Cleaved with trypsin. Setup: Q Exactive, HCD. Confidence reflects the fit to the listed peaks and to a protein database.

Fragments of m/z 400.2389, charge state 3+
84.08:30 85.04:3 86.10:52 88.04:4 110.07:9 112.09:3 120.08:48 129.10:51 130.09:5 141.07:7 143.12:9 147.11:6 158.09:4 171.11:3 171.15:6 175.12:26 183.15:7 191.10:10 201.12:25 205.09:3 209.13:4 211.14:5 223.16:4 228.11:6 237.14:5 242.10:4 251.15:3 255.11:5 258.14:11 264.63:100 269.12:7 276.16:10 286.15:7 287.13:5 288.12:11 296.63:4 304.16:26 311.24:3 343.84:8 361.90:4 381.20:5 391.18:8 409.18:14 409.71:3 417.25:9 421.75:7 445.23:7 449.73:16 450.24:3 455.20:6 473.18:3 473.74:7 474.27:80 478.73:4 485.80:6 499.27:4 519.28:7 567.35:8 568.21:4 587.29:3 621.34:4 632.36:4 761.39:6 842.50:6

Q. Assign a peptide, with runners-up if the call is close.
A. DIKPIIKDEK
Probability: 99%

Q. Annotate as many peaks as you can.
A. {"y1": 147.11, "y2": 276.16, "y3": 391.18, "y4": 519.28, "y5": 632.36, "y7": 842.50, "y7^2+": 421.75, "y8^2+": 485.80, "y9^3+": 361.90, "b5": 567.35, "y1-H2O": 129.10, "y1-NH3": 130.09, "y2-H2O": 258.14, "a1": 88.04, "a2": 201.12, "immonium K-NH3": 84.08, "immonium L/I": 86.10}